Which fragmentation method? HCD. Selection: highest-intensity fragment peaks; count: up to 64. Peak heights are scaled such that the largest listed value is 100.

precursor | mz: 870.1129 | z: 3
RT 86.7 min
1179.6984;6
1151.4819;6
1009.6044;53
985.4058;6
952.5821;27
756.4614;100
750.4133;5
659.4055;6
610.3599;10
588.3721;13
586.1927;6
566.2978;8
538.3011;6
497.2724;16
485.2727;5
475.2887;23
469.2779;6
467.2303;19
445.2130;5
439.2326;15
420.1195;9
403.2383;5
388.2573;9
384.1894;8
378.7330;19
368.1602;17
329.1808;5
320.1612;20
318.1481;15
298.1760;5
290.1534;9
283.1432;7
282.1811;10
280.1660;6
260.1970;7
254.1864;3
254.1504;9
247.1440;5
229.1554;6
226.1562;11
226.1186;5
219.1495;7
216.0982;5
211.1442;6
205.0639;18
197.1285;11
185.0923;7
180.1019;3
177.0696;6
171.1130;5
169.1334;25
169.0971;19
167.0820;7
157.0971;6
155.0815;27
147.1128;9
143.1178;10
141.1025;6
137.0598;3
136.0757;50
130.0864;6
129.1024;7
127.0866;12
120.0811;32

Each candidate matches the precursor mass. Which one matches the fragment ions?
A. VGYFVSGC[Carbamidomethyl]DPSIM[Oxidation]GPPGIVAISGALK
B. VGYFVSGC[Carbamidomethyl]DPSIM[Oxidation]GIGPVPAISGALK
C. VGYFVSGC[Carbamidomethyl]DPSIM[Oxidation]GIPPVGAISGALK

Option: B; peptide: VGYFVSGC[Carbamidomethyl]DPSIM[Oxidation]GIGPVPAISGALK.

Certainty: firm
Peak annotations: imm F = 120.0811; internal GP-CO = 127.0866; a2 = 129.1024; y1-NH3 = 130.0864; imm Y = 136.0757; internal PA-CO = 141.1025; internal GI-CO = 143.1178; y1 = 147.1128; internal GP = 155.0815; b2 = 157.0971; internal PS-H2O = 167.0820; internal PA = 169.0971; internal PV-CO = 169.1334; internal GI = 171.1130; internal M[Oxidation]G-CO = 177.0696; internal PS = 185.0923; internal PV = 197.1285; internal M[Oxidation]G = 205.0639; internal SGA = 216.0982; internal FV-CO = 219.1495; internal FV = 247.1440; internal GPV = 254.1504; y2 = 260.1970; internal PSI-H2O = 280.1660; internal PAI = 282.1811; internal PSI = 298.1760; internal IM[Oxidation]G = 318.1481; b3 = 320.1612; internal AISG = 329.1808; internal GYF = 368.1602; y8 2+ = 378.7330; y4 = 388.2573; internal SGC[Carbamidomethyl]D = 420.1195; a4 = 439.2326; internal PSIM[Oxidation] = 445.2130; b4 = 467.2303; y5 = 475.2887; internal PAISGA = 497.2724; a5 = 538.3011; b5 = 566.2978; y6 = 588.3721; y7 = 659.4055; y8 = 756.4614; y10 = 952.5821; b9 = 985.4058; y11 = 1009.6044; b11-H2O = 1151.4819